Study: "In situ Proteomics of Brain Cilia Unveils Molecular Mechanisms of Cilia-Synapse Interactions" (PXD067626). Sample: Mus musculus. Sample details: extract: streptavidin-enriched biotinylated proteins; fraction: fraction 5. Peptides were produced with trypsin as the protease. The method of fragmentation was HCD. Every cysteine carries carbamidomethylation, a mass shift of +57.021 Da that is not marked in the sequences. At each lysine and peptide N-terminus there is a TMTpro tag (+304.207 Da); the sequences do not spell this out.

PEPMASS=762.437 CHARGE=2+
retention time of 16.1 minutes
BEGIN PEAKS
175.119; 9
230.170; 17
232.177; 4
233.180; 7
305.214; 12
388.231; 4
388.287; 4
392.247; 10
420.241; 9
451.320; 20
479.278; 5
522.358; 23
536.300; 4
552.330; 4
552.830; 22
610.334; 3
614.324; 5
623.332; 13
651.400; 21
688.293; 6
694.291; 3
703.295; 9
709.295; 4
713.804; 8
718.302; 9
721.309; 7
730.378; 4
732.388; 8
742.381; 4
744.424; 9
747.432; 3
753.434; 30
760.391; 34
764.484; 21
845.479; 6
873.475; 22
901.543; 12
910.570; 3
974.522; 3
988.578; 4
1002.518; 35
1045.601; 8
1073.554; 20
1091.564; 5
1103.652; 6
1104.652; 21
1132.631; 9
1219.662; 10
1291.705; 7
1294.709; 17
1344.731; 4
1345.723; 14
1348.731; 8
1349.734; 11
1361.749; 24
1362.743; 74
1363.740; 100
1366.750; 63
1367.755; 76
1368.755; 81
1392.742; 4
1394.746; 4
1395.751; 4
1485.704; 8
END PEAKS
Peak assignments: y1 451.32, y2 522.36, y3 651.40, y4 764.48, y5 901.54, y6 988.58, y7 1045.60, y8 1132.63, b1 392.25, b2 479.28, b3 536.30, b4 623.33, b5 760.39, b6 873.48, b7 1002.52, b8 1073.55, b5-H2O 742.38, a6 845.48, a7 974.52, precursor-H2O++ 753.43, cleaved tag 305.21
Best match: SSGSHLEAK (99%)
PTMs: only the fixed ones
Chemical formula: C53[13C]14H112N14[15N]4O21
Share of listed intensity explained: 31%
Bond coverage: 8 of 8
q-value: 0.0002